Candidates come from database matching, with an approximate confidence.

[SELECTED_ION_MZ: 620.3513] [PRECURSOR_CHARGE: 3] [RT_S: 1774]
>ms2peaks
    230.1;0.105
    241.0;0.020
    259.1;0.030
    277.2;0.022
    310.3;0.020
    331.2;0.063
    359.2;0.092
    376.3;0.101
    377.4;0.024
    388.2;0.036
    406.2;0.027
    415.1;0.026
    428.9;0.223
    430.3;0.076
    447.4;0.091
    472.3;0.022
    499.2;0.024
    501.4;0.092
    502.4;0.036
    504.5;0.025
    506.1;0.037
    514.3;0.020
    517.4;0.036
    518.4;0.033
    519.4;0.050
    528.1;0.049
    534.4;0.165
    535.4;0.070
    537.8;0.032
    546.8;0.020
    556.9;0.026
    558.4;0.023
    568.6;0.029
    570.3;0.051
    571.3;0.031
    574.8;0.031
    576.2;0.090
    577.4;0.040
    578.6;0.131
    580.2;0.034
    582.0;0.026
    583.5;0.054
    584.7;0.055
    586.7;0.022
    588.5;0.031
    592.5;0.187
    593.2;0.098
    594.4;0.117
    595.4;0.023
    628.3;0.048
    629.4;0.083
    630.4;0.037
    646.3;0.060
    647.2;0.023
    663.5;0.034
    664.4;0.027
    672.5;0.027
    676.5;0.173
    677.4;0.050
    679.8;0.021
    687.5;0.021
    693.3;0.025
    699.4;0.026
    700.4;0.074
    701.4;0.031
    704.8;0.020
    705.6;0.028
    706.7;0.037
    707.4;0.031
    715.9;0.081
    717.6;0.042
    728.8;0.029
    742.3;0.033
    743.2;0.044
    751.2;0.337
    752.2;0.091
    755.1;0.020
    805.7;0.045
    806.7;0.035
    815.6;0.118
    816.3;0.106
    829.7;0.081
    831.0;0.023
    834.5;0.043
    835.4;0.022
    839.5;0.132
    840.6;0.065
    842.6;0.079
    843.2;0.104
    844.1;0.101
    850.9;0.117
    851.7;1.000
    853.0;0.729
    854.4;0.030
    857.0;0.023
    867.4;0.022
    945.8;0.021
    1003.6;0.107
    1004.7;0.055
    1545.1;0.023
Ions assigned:
* 331.2 = a1
* 359.2 = b1
* 376.3 = y1
* 377.4 = y1 M+1
* 428.9 = b6(2+)
* 430.3 = b2
* 447.4 = y2
* 501.4 = b3
* 517.4 = y3-17
* 534.4 = y3
* 535.4 = y3 M+1
* 592.5 = b9(2+)
* 629.4 = b4
* 630.4 = b4 M+1
* 663.5 = b11(2+)
* 676.5 = y5
* 677.4 = y5 M+1
* 700.4 = b5
* 701.4 = b5 M+1
* 715.9 = y12(2+)
* 751.2 = y13(2+)
* 839.5 = b6-17
* 840.6 = b6-17 M+1
* 1003.6 = y8
* 1004.7 = y8 M+1
First choice: [TMT6plex]-EAAQARPTEAASAK[TMT6plex] - very high, 99%
Modifications: a TMT 6/10/11-plex tag on the N-terminus and a TMT 6/10/11-plex tag on K14; Intensity explained: 34%; Bond coverage: 10 of 13; Precursor neutral mass: 1858.032 Da; Residues whose order the peaks leave open: P7-E9

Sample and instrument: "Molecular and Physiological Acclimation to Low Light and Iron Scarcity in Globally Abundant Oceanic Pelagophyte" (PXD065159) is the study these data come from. Organism: Pelagomonas calceolata. The proteins had been digested by trypsin. Peptides were fragmented with CID and the spectra were recorded on LTQ Orbitrap Velos. MS2 resolution: low (0.5 m/z tolerance).